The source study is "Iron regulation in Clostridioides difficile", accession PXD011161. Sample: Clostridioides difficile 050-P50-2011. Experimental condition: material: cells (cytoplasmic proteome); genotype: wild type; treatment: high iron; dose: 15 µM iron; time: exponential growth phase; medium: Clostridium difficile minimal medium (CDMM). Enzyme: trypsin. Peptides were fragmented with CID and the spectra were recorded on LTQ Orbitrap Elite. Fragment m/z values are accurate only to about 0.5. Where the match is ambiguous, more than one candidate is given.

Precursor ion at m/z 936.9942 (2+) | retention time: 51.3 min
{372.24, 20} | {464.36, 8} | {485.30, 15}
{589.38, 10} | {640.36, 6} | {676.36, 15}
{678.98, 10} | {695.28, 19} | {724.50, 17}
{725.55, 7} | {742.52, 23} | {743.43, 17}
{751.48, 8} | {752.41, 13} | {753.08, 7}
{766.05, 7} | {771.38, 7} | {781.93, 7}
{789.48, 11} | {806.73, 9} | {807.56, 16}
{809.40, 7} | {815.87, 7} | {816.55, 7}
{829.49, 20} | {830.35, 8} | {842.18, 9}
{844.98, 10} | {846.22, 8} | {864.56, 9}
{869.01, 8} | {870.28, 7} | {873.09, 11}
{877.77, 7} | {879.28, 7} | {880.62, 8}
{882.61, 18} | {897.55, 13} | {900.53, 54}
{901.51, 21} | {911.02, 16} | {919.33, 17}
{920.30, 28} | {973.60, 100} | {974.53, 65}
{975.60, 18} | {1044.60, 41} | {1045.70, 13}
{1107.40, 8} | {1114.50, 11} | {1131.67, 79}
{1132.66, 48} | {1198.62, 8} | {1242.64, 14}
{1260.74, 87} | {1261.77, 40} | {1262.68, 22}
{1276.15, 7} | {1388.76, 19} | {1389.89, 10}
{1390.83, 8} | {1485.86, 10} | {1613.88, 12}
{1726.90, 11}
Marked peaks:
| m/z | ion |
|---|---|
| 589.38 | y5 |
| 676.36 | y6 +S |
| 789.48 | y7 +L |
| 973.60 | y9 +PS |
| 1044.60 | y10 +A |
| 1131.67 | y11 +S |
| 1260.74 | y12 +E |
| 1388.76 | y13 +K |
| 751.48 | y14(2+) +L |
| 815.87 | y15(2+) +E |
| 880.62 | y16(2+) +E |
| 372.24 | b3 +LEE |
| 485.30 | b4 +L |
| 742.52 | b6 +KE |
| 829.49 | b7 +S |
| 900.53 | b8 +A |
| 1613.88 | b15 |
| 1726.90 | b16 +L |
| 771.38 | y7-H2O |
| 1242.64 | y12-H2O |
| 724.50 | b6-H2O |
| 830.35 | b7 M+1 |
| 901.51 | b8 M+1 |
| 974.53 | y9 M+1 |
| 1045.70 | y10 M+1 |
| 1132.66 | y11 M+1 |
| 1261.77 | y12 M+1 |
| 1389.89 | y13 M+1 |
Possible sequences:
1) LEELKESAPSLSAEELK [firm, 99%]
Mods: none
Matched intensity: 66%
Residues the ladder does not order: P9-S10, A13-E15